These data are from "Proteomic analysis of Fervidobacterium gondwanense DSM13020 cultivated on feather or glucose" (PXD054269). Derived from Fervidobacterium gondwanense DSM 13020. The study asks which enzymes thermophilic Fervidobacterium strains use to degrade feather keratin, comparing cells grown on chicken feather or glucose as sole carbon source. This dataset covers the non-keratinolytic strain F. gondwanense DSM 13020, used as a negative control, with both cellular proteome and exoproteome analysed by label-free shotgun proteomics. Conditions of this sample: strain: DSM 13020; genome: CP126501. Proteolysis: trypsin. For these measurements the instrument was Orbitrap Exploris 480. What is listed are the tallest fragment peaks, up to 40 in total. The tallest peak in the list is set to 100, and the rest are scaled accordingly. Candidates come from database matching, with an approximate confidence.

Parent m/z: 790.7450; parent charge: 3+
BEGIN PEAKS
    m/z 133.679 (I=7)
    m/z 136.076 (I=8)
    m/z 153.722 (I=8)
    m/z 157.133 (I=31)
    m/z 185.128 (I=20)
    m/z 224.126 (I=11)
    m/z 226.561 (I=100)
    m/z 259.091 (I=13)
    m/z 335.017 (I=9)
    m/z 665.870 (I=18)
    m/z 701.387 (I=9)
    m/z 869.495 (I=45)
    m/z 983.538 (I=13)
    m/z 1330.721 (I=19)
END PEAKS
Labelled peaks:
| m/z | ion |
|---|---|
| 869.495 | y8 |
| 983.538 | y9 +N |
| 1330.721 | y12 +PLH |
| 665.870 | y12^2 |
| 701.387 | y13^2 +A |
| 185.128 | b2 +AL |
| 157.133 | a2 |
| 259.091 | int EE |
| 136.076 | Imm-Y |
Peptide call: ALEEYSYLAPLHNPPNIMGIK
Confidence in the match: strong
Other possibilities: none close
Formula: C109H168N26O31S
Monoisotopic mass: 2369.2090 Da
Mass error: +1.8 ppm
Matched intensity: 57%
Bonds covered: 5 of 20
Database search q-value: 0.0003
Protein match: Acetate kinase (ackA, A0A1M7TBT8)
Position in protein: 111-131
Taxon: Fervidobacterium gondwanense
Neutral mass: 2369.213 Da
Stretches of unproven order: A1-L2, E3-L8, P10-H12, P14-K21